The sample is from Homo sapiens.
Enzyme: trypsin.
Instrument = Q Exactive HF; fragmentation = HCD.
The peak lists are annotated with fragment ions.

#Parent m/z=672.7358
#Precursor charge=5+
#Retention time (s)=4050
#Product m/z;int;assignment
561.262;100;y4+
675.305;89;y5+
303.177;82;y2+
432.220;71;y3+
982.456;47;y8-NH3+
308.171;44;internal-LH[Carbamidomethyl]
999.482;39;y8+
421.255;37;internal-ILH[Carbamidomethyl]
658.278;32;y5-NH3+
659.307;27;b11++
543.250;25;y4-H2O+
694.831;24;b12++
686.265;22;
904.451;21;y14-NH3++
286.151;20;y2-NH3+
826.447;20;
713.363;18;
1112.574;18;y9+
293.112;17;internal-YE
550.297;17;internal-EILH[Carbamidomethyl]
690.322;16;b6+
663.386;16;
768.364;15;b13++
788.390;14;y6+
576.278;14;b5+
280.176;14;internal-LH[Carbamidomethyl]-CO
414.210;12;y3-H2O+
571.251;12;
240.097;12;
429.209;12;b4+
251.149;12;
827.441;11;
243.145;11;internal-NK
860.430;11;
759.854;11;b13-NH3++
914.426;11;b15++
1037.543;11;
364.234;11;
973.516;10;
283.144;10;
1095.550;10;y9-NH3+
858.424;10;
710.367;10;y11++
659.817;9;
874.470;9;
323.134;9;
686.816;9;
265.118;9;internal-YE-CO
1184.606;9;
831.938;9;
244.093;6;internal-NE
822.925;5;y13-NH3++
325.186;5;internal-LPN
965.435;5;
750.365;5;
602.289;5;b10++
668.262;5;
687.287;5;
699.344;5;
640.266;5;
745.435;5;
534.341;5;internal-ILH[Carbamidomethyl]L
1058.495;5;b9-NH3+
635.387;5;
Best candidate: ADNKFNKEQQNAFYEILH[Carbamidomethyl]LPNLNEEQR
Probability: 70%
Neutral mass: 3358.643 Da